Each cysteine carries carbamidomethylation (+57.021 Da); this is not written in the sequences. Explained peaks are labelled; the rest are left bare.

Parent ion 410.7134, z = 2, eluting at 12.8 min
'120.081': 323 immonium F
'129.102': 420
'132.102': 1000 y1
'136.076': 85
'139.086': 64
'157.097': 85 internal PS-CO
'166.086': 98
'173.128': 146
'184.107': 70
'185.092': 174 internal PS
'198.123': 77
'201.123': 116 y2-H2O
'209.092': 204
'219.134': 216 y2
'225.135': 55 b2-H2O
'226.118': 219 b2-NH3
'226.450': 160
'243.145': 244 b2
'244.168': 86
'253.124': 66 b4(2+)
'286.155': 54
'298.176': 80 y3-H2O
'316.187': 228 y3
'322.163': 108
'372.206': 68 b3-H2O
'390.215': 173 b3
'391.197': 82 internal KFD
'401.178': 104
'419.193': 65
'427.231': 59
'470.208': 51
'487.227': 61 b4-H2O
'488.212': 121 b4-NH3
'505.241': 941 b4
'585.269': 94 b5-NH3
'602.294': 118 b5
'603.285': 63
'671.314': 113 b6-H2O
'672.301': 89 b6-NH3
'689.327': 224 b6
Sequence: NKFDPSL, confident
Molecular formula: C37H57N9O12; Intensity explained: 72%; Bonds covered: 5 of 6; Protein's organism: Homo sapiens; Neutral mass: 819.412 Da; Cleavage: one end was not made by the enzyme

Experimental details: The sample was taken from Homo sapiens. Placental ECM proteins extracted, trypsin digested, C18 desalted; label-free reverse-phase nanoLC (Vanquish Neo) on Orbitrap Exploris 480 with FAIMS Pro. Sample conditions: material: decellularized placental extracellular matrix. Protease for the digest: trypsin. MS instrument: Orbitrap Exploris 480.